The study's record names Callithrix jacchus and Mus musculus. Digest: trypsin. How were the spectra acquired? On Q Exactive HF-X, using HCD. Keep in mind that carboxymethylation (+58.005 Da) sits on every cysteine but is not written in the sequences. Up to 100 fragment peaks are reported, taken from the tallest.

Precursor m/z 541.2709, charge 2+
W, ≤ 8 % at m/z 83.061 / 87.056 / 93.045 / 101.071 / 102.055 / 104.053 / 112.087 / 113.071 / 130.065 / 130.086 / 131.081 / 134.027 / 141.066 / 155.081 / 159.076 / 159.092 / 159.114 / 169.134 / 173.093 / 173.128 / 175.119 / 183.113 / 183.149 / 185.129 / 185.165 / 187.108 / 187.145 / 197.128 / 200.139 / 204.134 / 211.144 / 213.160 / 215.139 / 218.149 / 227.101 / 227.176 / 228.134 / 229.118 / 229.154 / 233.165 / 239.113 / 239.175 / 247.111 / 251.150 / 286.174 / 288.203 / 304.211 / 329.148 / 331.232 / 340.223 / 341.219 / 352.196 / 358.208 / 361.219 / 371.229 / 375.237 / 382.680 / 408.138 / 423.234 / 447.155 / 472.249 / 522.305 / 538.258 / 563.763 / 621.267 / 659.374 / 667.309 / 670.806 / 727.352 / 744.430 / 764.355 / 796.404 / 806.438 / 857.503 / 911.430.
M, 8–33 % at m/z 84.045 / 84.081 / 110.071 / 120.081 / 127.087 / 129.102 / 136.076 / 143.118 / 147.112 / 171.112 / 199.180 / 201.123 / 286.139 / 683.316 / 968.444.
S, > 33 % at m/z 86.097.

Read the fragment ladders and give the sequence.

Precursor m/z 541.2709 at 2+ works out to 1080.527 Da neutral mass.

y ions read from the C-terminal end; the starting point is water plus a proton (19.018):
y1 175.119: +156.101 = R
y2 288.203: +113.084 = L/I
y3 375.237: +87.034 = S
y4 522.305: +147.068 = F
y5 683.316: +161.011 = C(+58.01)
y6 796.404: +113.088 = L/I
y7 911.430: +115.026 = D
y8 968.444: +57.014 = G
What is left from the last y ion to MH+: 113.09 = L/I

b ions read from the N-terminal end; the starting point is a proton (1.007):
b2 171.112: +170.105 = a gap that fits A + V, or G + L/I (order open)
b3 286.139: +115.027 = D

Sequence matched: LGDICFSLR (theoretical mass 1080.527 Da). The steps do not tell L from I, so the letters chosen there are not shown by the ladders.

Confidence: high, 99%
Fragment annotation: 86.10 = immonium L/I | 112.09 = immonium R-NH3 | 120.08 = immonium F | 143.12 = a2+ | 171.11 = b2+ | 173.13 = internal SL-CO | 175.12 = y1+ | 183.11 = internal SL-H2O | 201.12 = internal SL | 229.12 = internal DI | 286.14 = b3+ | 288.20 = y2+ | 358.21 = y3-NH3+ | 375.24 = y3+ | 447.16 = internal GDIC | 522.31 = y4+ | 683.32 = y5+ | 796.40 = y6+ | 911.43 = y7+ | 968.44 = y8+